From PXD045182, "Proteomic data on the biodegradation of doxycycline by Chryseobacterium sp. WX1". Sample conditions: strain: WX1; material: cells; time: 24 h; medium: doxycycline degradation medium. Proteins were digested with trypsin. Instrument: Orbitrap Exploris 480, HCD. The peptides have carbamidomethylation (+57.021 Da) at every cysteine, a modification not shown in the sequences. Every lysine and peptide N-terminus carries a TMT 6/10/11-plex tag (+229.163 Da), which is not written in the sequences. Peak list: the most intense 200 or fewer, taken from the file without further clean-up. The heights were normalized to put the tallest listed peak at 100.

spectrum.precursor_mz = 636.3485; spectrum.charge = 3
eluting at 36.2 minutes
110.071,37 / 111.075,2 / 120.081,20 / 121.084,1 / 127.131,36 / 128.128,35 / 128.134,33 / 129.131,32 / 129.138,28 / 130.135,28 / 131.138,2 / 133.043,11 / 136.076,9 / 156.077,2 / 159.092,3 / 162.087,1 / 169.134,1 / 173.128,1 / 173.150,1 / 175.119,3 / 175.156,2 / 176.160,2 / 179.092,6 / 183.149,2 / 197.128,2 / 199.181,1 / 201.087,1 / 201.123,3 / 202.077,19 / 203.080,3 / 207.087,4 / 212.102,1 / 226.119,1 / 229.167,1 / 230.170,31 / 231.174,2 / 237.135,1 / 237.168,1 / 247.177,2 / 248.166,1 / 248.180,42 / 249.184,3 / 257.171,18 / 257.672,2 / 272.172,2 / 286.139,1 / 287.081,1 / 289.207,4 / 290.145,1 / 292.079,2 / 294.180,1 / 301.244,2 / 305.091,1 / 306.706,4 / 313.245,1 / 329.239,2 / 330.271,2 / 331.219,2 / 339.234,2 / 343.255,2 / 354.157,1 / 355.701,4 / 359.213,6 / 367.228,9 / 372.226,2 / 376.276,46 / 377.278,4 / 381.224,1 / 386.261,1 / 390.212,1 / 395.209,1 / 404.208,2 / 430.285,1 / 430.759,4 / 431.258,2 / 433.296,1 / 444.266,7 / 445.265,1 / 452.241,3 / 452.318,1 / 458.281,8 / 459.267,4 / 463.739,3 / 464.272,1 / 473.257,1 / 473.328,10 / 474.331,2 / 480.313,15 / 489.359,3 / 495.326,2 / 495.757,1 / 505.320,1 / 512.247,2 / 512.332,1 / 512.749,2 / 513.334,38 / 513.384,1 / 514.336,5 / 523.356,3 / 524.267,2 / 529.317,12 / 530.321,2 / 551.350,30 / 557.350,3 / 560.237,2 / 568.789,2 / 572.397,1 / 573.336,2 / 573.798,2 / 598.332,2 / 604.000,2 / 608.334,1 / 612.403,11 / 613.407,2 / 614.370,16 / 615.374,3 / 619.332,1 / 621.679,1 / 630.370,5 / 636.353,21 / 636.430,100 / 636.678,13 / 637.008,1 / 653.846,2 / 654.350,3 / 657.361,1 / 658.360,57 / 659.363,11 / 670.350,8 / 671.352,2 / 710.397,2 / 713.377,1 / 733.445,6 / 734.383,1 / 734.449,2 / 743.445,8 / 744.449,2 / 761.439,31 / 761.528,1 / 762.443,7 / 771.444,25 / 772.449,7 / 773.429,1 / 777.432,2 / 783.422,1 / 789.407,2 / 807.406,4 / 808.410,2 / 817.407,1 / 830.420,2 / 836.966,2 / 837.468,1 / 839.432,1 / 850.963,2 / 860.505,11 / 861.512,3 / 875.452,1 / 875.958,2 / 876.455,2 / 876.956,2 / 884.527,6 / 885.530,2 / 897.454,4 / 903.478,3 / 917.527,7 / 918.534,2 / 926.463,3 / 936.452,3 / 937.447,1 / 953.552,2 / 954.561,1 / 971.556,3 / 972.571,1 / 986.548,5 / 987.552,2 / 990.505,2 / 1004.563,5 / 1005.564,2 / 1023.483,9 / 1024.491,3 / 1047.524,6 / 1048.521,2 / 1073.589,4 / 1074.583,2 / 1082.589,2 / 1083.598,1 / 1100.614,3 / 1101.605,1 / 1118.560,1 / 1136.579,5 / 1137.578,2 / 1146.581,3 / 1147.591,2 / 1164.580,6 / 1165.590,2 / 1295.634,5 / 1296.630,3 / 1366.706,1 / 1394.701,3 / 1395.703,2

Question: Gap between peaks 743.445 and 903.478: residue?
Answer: The residue mass of cysteine (C) with carbamidomethylation is 160.031, which matches the gap of 160.033.

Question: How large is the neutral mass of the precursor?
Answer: 1906.024 Da, where the mass equals 3 times (m/z − 1.00728).

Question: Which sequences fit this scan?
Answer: VDLGFVGSCMVHK
Conf.: almost certain
Alternatives: none close

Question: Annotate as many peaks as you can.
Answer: 376.28: y(1) | 513.33: y(2) | 110.07: Imm-H | 127.13: reporter | 128.13: reporter | 128.13: reporter | 129.13: reporter | 230.17: tag ion | 761.44: b(5) | 130.14: reporter | 129.14: reporter | 120.08: Imm-F | 257.17: y(2) 2+ | 614.37: b(4) | 612.40: y(3) | 133.04: Imm-C(cam) | 860.51: b(6) | 743.45: y(4) | 444.27: b(2) | 762.44: b(5) isotope | 917.53: b(7) | 1047.52: y(7) | 1164.58: b(9) | 733.45: a(5) | 514.34: y(2) isotope | 986.55: b(8)-H2O | 1004.56: b(8) | 1295.63: b(10) | 306.71: y(3) 2+ | 377.28: y(1) isotope | 557.35: b(3) | 615.37: b(4) isotope | 903.48: y(5) | 1296.63: b(10) isotope | 1394.70: b(11) | 452.24: y(5) 2+ | 861.51: b(6) isotope | 1165.59: b(9) isotope | 613.41: y(3) isotope | 231.17: tag ion isotope | 524.27: y(7) 2+ | 329.24: b(1) | 1005.56: b(8) isotope | 734.45: a(5) isotope | 744.45: y(4) isotope | 131.14: reporter | 257.67: y(2) 2+ isotope | 990.51: y(6) | 987.55: b(8)-H2O isotope | 495.33: y(2)-H2O | 301.24: a(1) | 372.23: y(4) 2+ | 292.08: int CM | 1395.70: b(11) isotope | 1048.52: y(7) isotope | 573.80: y(8) 2+ | 111.08: Imm-H isotope | 918.53: b(7) isotope | 121.08: Imm-F isotope | 445.27: b(2) isotope | 495.76: y(6) 2+ | 286.14: int DLG | 305.09: int GSC | 287.08: int GSC-H2O | 237.14: int VH | 1366.71: a(11)

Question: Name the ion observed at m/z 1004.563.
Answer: m/z 1004.563 = b(8); the first 8 residues (VDLGFVGS), charge 1+.

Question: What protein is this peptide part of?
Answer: Aconitate hydratase (AOB46_09480, A0A0N1KS13, Chryseobacterium indologenes), residues 748 to 760; it is shared, with other genes numbering 5.

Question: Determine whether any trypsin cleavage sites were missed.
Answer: The peptide contains none.